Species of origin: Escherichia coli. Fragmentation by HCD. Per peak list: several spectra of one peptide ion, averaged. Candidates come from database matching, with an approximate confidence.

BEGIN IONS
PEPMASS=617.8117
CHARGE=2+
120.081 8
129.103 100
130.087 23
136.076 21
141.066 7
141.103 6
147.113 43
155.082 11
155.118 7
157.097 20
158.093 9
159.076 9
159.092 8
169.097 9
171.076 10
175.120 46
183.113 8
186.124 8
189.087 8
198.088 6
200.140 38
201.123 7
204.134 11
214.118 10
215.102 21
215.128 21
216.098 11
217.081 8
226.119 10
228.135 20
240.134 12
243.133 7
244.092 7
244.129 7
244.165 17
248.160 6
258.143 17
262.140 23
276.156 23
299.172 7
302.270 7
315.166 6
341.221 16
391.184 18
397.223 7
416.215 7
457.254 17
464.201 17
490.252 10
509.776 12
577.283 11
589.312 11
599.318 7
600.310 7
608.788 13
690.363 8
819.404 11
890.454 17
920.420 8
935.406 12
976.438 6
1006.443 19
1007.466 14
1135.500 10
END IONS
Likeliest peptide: TDKAELISDDK (99%)
Modifications: none | Molecular formula: C51H87N13O22 | Calculated monoisotopic mass: 1233.6089 Da | Explained intensity: 33%
Matched peaks: 129.103 y1-H2O | 130.087 y1-NH3 | 147.113 y1 | 189.087 a2 | 217.081 b2 | 244.129 y2-H2O | 262.140 y2 | 315.166 internal-DKA | 416.215 b4 | 464.201 y4 | 509.776 y9²⁺ | 577.283 y5 | 690.363 y6 | 819.404 y7 | 890.454 y8